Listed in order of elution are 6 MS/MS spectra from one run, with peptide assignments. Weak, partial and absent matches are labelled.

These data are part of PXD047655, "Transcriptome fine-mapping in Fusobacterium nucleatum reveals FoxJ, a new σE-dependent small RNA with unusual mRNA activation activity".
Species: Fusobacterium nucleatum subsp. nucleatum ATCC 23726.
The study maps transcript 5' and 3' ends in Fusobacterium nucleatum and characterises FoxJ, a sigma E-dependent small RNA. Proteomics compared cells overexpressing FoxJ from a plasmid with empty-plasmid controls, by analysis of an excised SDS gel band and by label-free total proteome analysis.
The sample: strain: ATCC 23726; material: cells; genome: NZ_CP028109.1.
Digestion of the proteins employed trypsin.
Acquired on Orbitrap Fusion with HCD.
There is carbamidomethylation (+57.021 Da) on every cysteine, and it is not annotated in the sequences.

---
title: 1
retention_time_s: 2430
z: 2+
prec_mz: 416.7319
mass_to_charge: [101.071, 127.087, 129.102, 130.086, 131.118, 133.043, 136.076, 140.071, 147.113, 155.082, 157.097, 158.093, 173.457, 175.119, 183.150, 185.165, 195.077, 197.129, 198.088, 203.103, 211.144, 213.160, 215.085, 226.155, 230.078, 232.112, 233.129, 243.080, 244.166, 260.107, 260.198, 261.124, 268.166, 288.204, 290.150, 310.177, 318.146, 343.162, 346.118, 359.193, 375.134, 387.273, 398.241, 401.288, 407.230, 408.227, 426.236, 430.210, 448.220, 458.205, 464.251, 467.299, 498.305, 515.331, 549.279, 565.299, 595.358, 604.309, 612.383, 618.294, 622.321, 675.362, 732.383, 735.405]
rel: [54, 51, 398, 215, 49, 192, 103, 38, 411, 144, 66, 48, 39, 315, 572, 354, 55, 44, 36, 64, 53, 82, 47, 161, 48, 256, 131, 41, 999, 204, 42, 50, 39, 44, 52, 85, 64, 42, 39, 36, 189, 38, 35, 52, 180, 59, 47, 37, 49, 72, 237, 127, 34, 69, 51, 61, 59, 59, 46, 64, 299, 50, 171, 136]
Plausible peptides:
- PIGTGPYK, probability 0.99
Observed mass: 831.449 Da; Cleavage: one end was not made by the enzyme; Order not fixed by the main ion series: none
Ion assignments: 129.10: y1-H2O | 130.09: y1-NH3 | 136.08: immonium Y | 147.11: y1 | 183.15: a2 | 211.14: b2 | 268.17: b3 | 310.18: y2 | 318.15: int(GPY) | 398.24: a5 | 407.23: y3 | 408.23: b5-H2O | 426.24: b5 | 464.25: y4 | 565.30: y5 | 604.31: y6-H2O | 622.32: y6 | 735.41: y7

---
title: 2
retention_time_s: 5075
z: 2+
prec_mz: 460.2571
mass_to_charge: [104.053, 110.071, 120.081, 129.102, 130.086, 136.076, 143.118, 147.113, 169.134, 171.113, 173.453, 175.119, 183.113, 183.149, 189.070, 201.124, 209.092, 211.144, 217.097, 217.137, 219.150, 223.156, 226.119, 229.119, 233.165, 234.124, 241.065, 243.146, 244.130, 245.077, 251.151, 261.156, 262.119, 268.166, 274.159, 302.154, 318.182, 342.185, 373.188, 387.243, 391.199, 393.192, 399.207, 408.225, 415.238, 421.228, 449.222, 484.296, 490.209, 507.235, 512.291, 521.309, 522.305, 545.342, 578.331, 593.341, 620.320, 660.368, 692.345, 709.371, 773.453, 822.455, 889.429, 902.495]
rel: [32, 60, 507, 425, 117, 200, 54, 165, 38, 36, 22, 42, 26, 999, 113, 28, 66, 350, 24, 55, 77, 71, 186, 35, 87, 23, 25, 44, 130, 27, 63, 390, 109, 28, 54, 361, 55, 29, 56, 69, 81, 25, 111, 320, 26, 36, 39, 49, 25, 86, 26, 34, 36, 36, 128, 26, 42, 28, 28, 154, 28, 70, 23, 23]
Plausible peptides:
- PLMGIFNK, probability 0.99
Observed mass: 918.500 Da; Order not fixed by the main ion series: none
Ion assignments: 104.05: immonium M | 120.08: immonium F | 129.10: y1-H2O | 130.09: y1-NH3 | 143.12: int(GI-CO) | 147.11: y1 | 171.11: int(GI) | 183.15: a2 | 189.07: int(MG) | 211.14: b2 | 234.12: int(FN-CO) | 243.15: y2-H2O | 244.13: y2-NH3 | 261.16: y2 | 262.12: int(FN) | 302.15: int(LMG) | 318.18: int(GIF) | 342.19: b3 | 391.20: y3-NH3 | 399.21: b4 | 408.23: y3 | 415.24: int(LMGI) | 449.22: int(MGIF) | 484.30: a5 | 512.29: b5 | 521.31: y4 | 578.33: y5 | 692.35: y6-NH3 | 709.37: y6 | 822.46: y7

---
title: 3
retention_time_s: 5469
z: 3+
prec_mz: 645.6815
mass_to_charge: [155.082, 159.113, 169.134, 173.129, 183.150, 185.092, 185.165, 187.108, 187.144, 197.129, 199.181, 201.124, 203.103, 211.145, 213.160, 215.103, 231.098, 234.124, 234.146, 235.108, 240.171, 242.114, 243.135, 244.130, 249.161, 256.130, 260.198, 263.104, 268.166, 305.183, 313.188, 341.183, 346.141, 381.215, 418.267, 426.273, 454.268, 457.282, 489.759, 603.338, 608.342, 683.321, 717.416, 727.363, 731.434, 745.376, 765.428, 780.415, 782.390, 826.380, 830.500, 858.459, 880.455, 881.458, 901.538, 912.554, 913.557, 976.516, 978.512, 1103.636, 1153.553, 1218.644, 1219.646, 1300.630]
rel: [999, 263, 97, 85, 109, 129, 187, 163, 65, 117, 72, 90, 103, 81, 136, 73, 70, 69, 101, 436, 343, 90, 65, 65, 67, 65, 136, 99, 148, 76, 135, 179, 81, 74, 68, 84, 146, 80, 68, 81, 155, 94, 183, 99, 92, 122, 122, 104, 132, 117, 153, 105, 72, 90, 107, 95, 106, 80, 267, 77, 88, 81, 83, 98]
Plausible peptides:
- KATIDN(deam)TIVPVVCGTAFK, probability 0.55
Observed mass: 1934.023 Da
Ion assignments: 489.76: y9++ | 683.32: y6 | 727.36: b7-H2O | 745.38: b7 | 782.39: y7 | 858.46: b8 | 881.46: y8 | 978.51: y9

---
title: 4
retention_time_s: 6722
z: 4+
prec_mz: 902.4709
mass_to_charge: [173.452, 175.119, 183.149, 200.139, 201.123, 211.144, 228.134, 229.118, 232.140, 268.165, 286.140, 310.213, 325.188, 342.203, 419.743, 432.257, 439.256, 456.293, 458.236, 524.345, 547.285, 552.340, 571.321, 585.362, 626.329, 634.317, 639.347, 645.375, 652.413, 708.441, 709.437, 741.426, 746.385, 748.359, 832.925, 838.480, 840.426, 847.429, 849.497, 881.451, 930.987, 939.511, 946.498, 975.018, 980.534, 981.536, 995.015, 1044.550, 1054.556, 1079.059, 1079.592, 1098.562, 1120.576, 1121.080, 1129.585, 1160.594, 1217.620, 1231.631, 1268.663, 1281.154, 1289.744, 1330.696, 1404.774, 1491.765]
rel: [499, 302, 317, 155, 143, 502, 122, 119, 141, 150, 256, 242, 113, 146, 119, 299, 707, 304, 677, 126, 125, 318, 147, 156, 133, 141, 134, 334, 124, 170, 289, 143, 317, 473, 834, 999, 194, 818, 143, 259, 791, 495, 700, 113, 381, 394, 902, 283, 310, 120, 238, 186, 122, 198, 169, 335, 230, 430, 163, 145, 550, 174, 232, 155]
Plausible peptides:
- RPDILLFVNNTHEDPVQVSTVADVVVNSDSVAR with an M+1 precursor, probability 0.99
Observed mass: 3605.854 Da (M+1 peak); Order not fixed by the main ion series: R1-L6, F7-D14, S19-T20, S30-A32
Ion assignments: 175.12: y1 | 200.14: int(VQ-CO) | 201.12: int(TV) | 228.13: int(VQ) | 229.12: int(DI) | 286.14: int(VAD) | 325.19: int(PVQ) | 342.20: int(DIL) | 419.74: b7-NH3++ | 432.26: y4 | 439.26: int(PDIL) | 547.29: y5 | 552.34: int(PDILL) | 634.32: y6 | 708.44: b6 | 748.36: y7 | 832.93: b14++ | 838.48: b7-NH3 | 847.43: y8 | 881.45: b15++ | 930.99: b16++ | 946.50: y9 | 995.02: b17++ | 1044.55: b18++ | 1079.06: b19-H2O++ | 1129.59: b20-H2O++ | 1160.59: y11 | 1231.63: y12 | 1281.15: b23++ | 1330.70: y13

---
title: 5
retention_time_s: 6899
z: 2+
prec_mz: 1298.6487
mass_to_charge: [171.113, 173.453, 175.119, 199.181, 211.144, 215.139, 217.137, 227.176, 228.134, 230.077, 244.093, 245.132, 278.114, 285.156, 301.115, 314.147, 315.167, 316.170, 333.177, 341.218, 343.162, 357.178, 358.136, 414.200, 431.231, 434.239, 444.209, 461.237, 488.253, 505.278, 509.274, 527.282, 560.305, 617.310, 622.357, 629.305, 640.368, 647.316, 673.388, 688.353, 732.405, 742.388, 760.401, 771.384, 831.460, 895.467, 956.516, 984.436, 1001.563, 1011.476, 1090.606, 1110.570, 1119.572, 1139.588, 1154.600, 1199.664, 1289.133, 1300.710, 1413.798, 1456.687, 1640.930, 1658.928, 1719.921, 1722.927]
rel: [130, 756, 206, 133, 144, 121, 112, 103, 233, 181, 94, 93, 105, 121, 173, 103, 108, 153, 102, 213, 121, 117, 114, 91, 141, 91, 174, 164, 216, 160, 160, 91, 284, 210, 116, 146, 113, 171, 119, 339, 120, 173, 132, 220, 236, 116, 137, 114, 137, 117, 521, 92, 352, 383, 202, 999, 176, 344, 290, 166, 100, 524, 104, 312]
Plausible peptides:
- GGAGDVAVLGAADRMDLMSFAQISSR with an M+1 precursor, probability 0.60
Observed mass: 2595.283 Da (M+1 peak)
Ion assignments: 175.12: y1 | 358.14: b5 | 771.38: y13++ | 895.47: y8 | 1110.57: y21-H2O++ | 1119.57: y21++ | 1139.59: y10 | 1289.13: p-H2O++ | 1456.69: b16

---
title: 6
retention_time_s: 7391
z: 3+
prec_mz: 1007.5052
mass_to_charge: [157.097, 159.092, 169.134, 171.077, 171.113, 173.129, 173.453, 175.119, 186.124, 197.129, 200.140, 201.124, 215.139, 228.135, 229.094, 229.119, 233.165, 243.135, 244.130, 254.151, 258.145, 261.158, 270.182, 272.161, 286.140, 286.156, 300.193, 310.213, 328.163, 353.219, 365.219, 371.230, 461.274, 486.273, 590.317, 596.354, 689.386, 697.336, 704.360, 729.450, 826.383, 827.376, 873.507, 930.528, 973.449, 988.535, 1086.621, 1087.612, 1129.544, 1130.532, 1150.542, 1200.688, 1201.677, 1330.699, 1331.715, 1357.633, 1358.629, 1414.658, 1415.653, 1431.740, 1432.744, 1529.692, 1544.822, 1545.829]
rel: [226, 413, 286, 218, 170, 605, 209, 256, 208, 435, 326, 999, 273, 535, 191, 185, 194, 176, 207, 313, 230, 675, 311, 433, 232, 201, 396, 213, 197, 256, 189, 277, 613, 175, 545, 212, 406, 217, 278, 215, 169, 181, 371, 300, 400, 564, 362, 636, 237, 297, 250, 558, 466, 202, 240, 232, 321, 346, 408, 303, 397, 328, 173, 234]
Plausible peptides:
- VGLTSSTN(deam)NVNLDEM(ox)DILVDALVESLNK, probability 0.30
- VGLTSSTNNVN(deam)LDEM(ox)DILVDALVESLNK, probability 0.30
- VGLTSSTNN(deam)VNLDEM(ox)DILVDALVESLNK, probability 0.25
Observed mass: 3019.494 Da
Ion assignments under the best match: 157.10: b2 | 244.13: y2-NH3 | 254.15: int(GLT-H2O) | 261.16: y2 | 270.18: b3 | 272.16: int(GLT) | 286.14: int(VDA) | 328.16: int(NVN) | 353.22: b4-H2O | 371.23: b4 | 461.27: y4 | 590.32: y5 | 689.39: y6 | 873.51: y8 | 988.54: y9 | 1087.61: y10 | 1200.69: y11